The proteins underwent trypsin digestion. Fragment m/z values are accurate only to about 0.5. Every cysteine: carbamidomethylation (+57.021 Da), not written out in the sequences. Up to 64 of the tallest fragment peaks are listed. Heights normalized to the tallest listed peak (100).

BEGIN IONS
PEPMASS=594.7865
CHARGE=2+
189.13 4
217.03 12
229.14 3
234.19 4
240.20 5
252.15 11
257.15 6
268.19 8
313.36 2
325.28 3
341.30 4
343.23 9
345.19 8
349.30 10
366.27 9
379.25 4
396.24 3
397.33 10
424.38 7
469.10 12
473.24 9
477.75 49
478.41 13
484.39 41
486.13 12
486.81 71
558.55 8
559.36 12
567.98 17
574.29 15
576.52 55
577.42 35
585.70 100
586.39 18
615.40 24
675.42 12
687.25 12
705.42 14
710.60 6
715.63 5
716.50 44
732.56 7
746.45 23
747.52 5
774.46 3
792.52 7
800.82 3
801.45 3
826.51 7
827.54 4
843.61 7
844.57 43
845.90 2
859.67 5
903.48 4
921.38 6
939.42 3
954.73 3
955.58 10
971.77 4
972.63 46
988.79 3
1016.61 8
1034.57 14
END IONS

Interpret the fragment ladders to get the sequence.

Taking the precursor at m/z 594.7865 with its charge of 2+, we get a neutral mass of 1187.558 Da.

y series, C-terminal residue first, counted from water plus a proton (19.018):
y(n) 268.19: +249.17 = a gap, not read here
y(n) 397.33: +129.14 = E
y(n) 484.39: +87.06 = S
y(n) 615.40: +131.01 = M
y(n) 716.50: +101.10 = T
y(n) 844.57: +128.07 = K/Q
y(n) 972.63: +128.06 = K/Q
Going from the last y ion to the whole peptide (MH+): 215.94 = maybe D + T, or E + S; order not shown

In the b series, reading runs from the N-terminus and begins at a proton (1.007):
b(n) 345.19: +344.18 = a gap, not read here
b(n) 473.24: +128.05 = K/Q
b(n) 574.29: +101.05 = T
b(n) 705.42: +131.13 = M
b(n) 792.52: +87.10 = S
b(n) 921.38: +128.86 = E
b(n) 1034.57: +113.19 = L/I
The whole peptide (MH+ - H2O) lies 135.99 above the last b ion, matching a gap, not read here

From these steps alone: {215.94}(K/Q)(K/Q)TMSEL{135.99}. Each L may be isoleucine.

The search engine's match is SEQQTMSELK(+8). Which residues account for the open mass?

SE accounts for the 215.94 gap (calc. 216.075).
K(+8) accounts for the 135.99 gap (calc. 136.109).
The whole peptide comes to 1187.558 Da, against 1187.558 measured.

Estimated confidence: almost certain, 99%
Peak assignments:
189.13 a2
268.19 y2
345.19 b3
379.25 y3-18
397.33 y3
473.24 b4
484.39 y4
486.81 y8^2
574.29 b5
585.70 p-18^2
615.40 y5
705.42 b6
716.50 y6
774.46 b7-18
792.52 b7
826.51 y7-18
844.57 y7
903.48 b8-18
921.38 b8
955.58 y8-17
972.63 y8
1016.61 b9-18
1034.57 b9